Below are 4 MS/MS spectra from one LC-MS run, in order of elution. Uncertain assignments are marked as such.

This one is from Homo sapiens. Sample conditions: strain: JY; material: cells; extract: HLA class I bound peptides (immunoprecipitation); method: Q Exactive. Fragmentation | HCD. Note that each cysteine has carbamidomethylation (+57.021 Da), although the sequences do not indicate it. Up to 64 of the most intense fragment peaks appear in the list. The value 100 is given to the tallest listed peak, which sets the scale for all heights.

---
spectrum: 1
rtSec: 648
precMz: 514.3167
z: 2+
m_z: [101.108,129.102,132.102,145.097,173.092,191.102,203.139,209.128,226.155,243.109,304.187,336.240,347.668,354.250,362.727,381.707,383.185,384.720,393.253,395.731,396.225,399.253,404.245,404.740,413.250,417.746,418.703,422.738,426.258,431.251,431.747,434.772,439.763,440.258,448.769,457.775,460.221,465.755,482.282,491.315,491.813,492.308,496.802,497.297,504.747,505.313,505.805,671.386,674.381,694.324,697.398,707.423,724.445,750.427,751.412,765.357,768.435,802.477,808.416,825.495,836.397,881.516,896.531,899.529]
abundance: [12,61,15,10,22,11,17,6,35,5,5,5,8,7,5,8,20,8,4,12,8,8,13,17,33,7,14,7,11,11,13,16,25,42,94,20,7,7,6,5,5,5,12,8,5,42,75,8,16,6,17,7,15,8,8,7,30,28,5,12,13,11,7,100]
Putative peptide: KPKKNQTAL (prob. 0.99)
Ions assigned:
ion	m/z
y8	899.53
b8^2	448.77
prec-17^2	505.81
prec-18^2	505.31
b8-17^2	440.26
b2	226.16
b7^2	413.25
y7	802.48
b8-18^2	439.76
TA internal	173.09
y2	203.14
b7-17^2	404.74
PKKNQT internal	697.40
y6	674.38
b6	724.45
y1	132.10
b7-18^2	404.25
b7	825.50
a1	101.11
y8-18	881.52
TA-28 internal	145.10
b8	896.53
b3	354.25
b6-17	707.42
b2-17	209.13
NQ internal	243.11
y3	304.19
b3-18	336.24
b6^2	362.73

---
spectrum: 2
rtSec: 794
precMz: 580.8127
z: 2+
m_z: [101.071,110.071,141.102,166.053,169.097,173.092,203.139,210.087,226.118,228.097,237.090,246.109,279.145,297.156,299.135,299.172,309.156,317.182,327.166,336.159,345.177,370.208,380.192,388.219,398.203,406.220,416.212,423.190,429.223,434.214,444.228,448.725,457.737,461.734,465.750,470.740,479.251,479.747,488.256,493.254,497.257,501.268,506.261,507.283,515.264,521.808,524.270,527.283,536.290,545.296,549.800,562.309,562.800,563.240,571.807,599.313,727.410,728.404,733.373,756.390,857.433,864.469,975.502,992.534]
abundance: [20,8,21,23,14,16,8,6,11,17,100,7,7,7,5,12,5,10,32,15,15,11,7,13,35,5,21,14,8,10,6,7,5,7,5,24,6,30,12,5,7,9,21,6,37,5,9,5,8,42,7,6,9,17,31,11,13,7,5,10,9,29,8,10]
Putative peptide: APQHKGHTTAL (prob. 0.99)
Ions assigned:
ion	m/z
y10^2	545.30
b10^2	515.26
prec-18^2	571.81
b9^2	479.75
y8	864.47
b9-18^2	470.74
b10-18^2	506.26
a2	141.10
Imm-Q	101.07
TA internal	173.09
b2	169.10
y7	727.41
y9-17^2	488.26
PQ internal	226.12
y6	599.31
b7	756.39
b4	434.21
y9	992.53
b8	857.43
b8^2	429.22
y2	203.14
Imm-H	110.07
y10-18^2	536.29
y9-17	975.50
b3-18	279.15
b3	297.16
b5	562.31
a4	406.22

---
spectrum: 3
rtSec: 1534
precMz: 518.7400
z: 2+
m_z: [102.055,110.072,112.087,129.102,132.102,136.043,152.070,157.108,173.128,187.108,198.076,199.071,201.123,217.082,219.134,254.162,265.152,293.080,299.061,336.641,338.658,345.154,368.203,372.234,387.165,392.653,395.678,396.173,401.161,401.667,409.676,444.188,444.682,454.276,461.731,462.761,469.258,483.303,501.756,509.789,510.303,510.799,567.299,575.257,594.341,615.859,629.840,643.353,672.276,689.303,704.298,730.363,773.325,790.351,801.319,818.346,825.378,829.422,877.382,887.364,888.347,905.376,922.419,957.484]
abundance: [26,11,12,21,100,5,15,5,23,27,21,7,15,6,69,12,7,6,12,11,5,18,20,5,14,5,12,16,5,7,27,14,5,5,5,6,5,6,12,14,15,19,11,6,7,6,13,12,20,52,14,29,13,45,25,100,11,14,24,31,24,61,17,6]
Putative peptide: NMTNDKNSL (prob. 0.40); RM(+15.99)DVGQDSI (prob. 0.20); MSENNKNSL (prob. 0.15); none of these (prob. 0.25)
Ions assigned, taking the likeliest candidate:
ion	m/z
b7	818.35
y1	132.10
y2	219.13
b8	905.38
a7	790.35
b8-18	887.36
b7^2	409.68
b7-17	801.32
b8-17	888.35
a8	877.38
y2-18	201.12
b6	704.30
b8-18^2	444.19
b8-17^2	444.68
b7-17^2	401.16

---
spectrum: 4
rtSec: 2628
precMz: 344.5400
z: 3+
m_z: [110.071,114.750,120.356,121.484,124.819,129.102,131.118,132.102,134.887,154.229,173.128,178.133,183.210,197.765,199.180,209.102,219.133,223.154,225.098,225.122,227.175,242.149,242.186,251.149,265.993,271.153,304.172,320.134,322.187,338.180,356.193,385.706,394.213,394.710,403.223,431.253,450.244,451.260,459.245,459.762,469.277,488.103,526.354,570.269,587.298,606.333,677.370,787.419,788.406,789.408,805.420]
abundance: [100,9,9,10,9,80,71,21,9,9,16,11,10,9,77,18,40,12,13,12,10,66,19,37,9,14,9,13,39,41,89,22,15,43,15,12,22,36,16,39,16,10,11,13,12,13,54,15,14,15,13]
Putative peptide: ILQAHLHSL (prob. 0.99)
Ions assigned:
ion	m/z
Imm-H	110.07
y3	356.19
a2	199.18
LQ internal	242.15
y6	677.37
y7-17^2	394.71
y3-18	338.18
y2	219.13
y8^2	459.76
AHL internal	322.19
HL internal	251.15
y4-18	451.26
LQAH internal	450.24
y1	132.10
AH internal	209.10
AHLH internal	459.25
y4	469.28
y7-18	787.42
y7^2	403.22
y7-18^2	394.21
y7-17	788.41
y5	606.33
HS internal	225.10
y7	805.42
HL-28 internal	223.15
b2	227.18